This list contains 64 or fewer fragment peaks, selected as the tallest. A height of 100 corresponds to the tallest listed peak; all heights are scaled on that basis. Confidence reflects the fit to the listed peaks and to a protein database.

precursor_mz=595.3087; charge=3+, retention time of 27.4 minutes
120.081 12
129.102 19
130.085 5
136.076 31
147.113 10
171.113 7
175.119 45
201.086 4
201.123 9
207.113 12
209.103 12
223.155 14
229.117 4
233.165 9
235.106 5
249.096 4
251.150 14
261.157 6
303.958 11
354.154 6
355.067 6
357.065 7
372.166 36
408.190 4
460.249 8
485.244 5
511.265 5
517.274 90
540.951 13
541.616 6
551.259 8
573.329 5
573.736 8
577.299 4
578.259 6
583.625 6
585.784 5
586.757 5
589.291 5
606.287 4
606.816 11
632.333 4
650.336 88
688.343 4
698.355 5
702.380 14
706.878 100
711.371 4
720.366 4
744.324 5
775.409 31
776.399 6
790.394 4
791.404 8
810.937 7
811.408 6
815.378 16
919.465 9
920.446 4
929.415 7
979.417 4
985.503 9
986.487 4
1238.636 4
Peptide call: YAHLSARPADEIAVDR
Confidence: 0.99
Alternatives: none close
Chemical formula: C77H122N24O25
Monoisotopic mass: 1782.9013 Da
Share of listed intensity explained: 70%
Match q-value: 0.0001
From protein: Fascin (FSCN1, Q16658)
Protein's organism: Homo sapiens
Observed mass: 1782.904 Da
Residues the ladder does not order: A6-R7, P8-D10, V14-D15
Ions assigned: 136.076 (Imm-Y); 171.113 (internal AV); 175.119 (y1); 201.123 (internal LS); 207.113 (a2); 209.103 (internal AH); 223.155 (internal HL-CO); 235.106 (b2); 251.150 (internal HL); 354.154 (b3-H2O); 372.166 (b3); 460.249 (y4); 485.244 (b4); 517.274 (y14 3+); 540.951 (y15 3+); 573.329 (y5); 606.287 (b11 2+); 606.816 (y11 2+); 650.336 (y12 2+); 698.355 (b13 2+); 702.380 (y6); 706.878 (y13 2+); 775.409 (y14 2+); 810.937 (y15 2+); 985.503 (y9)

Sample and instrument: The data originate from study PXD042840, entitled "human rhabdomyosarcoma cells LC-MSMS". The biological material was derived from Homo sapiens. Recorded for this sample: strain: RD cell line; EV-A71 strain H; material: cells; medium: DMEM with 2% FBS; treatment: EV-A71 infection + Pien Tze Huang; dose: 20 µg/mL Pien Tze Huang; MOI 0.01; time: 24 h. The digest was prepared with trypsin. Precursors were fragmented using HCD; instrument: Q Exactive HF.